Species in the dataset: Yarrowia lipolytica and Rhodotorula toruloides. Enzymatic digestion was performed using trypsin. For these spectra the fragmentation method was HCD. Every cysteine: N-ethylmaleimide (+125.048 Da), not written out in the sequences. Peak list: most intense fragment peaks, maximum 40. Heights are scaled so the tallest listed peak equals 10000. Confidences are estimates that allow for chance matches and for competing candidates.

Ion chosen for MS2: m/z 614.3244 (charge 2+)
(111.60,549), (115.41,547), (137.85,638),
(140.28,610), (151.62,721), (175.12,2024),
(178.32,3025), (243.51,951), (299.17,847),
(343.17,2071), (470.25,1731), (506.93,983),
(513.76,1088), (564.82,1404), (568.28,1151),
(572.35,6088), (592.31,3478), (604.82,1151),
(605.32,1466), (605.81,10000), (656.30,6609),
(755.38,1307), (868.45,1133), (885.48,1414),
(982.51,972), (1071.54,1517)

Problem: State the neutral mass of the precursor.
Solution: Mass (neutral) 1226.634 Da, computed as (m/z − 1.00728) × 2.

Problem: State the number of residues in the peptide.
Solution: It has 11 residues.

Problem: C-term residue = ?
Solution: That is arginine (R).

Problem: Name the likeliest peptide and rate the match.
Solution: RGETPDVINAR
Probability correct: 99%

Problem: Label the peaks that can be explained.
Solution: y1 175.12; INA internal 299.17; b3 343.17; y5 572.35; precursor-H2O^2+ 605.32; precursor-NH3^2+ 605.81; b6 656.30; b8 868.45; y8 885.48; b9 982.51; y10 1071.54

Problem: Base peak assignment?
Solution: The ion precursor-NH3^2+ accounts for m/z 605.81: the whole peptide after loss of ammonia.